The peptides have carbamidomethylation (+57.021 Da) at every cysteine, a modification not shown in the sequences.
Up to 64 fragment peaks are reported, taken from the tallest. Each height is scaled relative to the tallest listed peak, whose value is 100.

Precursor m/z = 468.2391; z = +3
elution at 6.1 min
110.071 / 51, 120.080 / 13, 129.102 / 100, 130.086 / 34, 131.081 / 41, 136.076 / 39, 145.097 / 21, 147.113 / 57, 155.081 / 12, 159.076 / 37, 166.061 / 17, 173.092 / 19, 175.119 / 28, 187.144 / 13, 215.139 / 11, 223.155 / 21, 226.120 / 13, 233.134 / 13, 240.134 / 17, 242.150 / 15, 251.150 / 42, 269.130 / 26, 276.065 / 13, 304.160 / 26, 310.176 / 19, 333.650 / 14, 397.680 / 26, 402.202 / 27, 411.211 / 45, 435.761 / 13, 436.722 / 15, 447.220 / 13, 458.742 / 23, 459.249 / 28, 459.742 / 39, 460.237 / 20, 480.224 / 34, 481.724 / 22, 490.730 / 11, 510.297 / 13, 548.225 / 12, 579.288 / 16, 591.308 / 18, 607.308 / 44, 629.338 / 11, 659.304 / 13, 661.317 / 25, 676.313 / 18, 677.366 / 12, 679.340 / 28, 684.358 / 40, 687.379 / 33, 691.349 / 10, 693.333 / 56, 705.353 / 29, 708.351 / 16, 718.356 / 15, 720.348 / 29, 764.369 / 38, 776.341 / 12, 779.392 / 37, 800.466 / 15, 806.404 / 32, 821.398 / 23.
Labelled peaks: 147.113: y1, 310.176: y2, 510.297: y4, 269.130: b4^2, 333.650: b5^2, 397.680: b6^2, 490.730: b8^2, 129.102: y1-H2O, 130.086: y1-NH3, 776.341: b6-H2O, 481.724: b8-H2O^2, 110.071: H immonium, 136.076: Y immonium
Rank 1: RQHDEQVSLYK
Certainty: near certain, 99%
Formula: C60H95N19O20; Share of listed intensity explained: 26%; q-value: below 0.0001; Measured neutral mass: 1401.695 Da; Order taken from the database: R1-D4

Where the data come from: Sample from Scophthalmus maximus. The protease here was trypsin. Note that the data were acquired on Q Exactive HF with HCD fragmentation.